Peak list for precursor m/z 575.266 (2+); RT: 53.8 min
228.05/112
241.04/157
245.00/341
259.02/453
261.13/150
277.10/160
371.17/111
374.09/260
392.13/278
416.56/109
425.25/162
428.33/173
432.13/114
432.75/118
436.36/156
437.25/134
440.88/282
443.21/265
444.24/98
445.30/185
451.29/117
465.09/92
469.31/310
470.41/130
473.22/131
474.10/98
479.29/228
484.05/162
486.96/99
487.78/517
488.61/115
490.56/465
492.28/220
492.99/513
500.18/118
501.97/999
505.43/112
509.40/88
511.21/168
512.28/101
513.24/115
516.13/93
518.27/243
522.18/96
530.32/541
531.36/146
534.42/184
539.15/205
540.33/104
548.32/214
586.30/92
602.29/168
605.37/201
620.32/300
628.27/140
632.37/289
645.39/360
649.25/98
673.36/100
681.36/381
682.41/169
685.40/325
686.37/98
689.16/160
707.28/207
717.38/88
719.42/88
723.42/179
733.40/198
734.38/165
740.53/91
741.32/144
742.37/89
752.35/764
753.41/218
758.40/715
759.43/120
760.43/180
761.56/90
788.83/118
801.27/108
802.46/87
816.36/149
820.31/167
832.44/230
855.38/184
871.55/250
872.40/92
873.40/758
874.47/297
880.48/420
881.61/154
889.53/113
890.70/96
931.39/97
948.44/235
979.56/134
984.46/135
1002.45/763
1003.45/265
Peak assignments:
- y2, 277.10
- y3-H2O, 374.09
- y3, 392.13
- b4-H2O, 425.25
- b4, 443.21
- b4 M+1, 444.24
- b9²⁺, 501.97
- b5-NH3, 513.24
- b5, 530.32
- b5 M+1, 531.36
- y5, 620.32
- b6-NH3, 628.27
- b6, 645.39
- y6, 707.28
- b7, 758.40
- b7 M+1, 759.43
- y7, 820.31
- b8-H2O, 855.38
- b8, 873.40
- b8 M+1, 874.47
- y8-NH3, 931.39
- y8, 948.44
- b9-H2O, 984.46
- b9, 1002.45
- b9 M+1, 1003.45
Plausible peptides:
1. NSKLSDLDEE (0.99)
Elemental formula: C46H76N12O22 | Backbone bonds with an ion: 8 of 9 | Source protein: Nuclear movement protein nudc (nudc, O60166) | Position in protein: 112-121 | Taxon: Schizosaccharomyces pombe | Measured neutral mass: 1148.517 Da

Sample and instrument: The sample material stems from Schizosaccharomyces pombe OY26. Digestion was done with Glu-C. Which instrument and fragmentation? LTQ Orbitrap Elite and CID. The fragment scans are low resolution (about ±0.5 m/z).